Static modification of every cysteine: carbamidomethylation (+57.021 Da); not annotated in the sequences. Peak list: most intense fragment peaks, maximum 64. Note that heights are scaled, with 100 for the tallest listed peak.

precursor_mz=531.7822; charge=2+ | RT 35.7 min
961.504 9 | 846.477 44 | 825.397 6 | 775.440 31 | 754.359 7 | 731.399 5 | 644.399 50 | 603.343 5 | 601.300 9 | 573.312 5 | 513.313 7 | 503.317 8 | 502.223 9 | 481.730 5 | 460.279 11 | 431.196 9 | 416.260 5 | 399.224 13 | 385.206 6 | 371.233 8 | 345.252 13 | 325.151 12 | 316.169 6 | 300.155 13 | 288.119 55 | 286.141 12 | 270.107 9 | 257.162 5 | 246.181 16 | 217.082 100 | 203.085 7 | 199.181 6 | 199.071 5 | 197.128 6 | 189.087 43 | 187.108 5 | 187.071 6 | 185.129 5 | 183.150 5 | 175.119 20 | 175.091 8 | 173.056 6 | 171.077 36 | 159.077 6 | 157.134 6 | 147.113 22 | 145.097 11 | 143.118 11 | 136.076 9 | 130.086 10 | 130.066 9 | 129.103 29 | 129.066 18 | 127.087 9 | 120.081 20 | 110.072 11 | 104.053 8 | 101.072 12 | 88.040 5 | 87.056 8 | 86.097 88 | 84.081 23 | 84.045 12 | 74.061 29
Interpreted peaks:
| m/z | ion |
|---|---|
| 147.113 | y1 +K |
| 246.181 | y2 +V |
| 345.252 | y3 +V |
| 460.279 | y4 +D |
| 644.399 | y6 +LA |
| 775.440 | y7 +M |
| 846.477 | y8 +A |
| 961.504 | y9 +D |
| 217.082 | b2 +TD |
| 288.119 | b3 +A |
| 129.103 | y1-H2O |
| 130.086 | y1-NH3 |
| 199.071 | b2-H2O |
| 270.107 | b3-H2O |
| 74.061 | a1 |
| 189.087 | a2 |
| 157.134 | internal LA-CO |
| 159.077 | internal DA-CO |
| 175.091 | internal AM-CO |
| 185.129 | internal LA |
| 187.071 | internal DA |
| 203.085 | internal AM |
| 286.141 | internal ADV |
| 300.155 | internal LAD |
| 316.169 | internal AML |
| 385.206 | internal ADVV |
| 399.224 | internal LADV |
| 431.196 | internal DAML |
| 84.081 | imm(K-NH3) |
| 86.097 | imm(L/I) |
| 88.040 | imm(D) |
| 104.053 | imm(M) |
Peptide call: TDAMLADVVK (prob. 0.99)
Molecular formula: C45H79N11O16S; Monoisotopic mass: 1061.5427 Da; Share of listed intensity explained: 69%; Bond coverage: 8 of 9; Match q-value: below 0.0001; Order not fixed by the main ion series: L5-A6

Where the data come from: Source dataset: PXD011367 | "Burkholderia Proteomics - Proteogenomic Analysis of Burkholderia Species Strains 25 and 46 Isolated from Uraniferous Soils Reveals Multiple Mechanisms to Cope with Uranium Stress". The sample is from Burkholderia sp. H5.7(2011). Sample conditions: strain: SRS-46; genome: SAMN08567954; material: cells; treatment: uranyl nitrate; dose: 1000 µM uranium; time: 1 day; medium: 4 M medium with 0.04% yeast extract. Proteolytic enzyme: trypsin. Instrument = Q Exactive.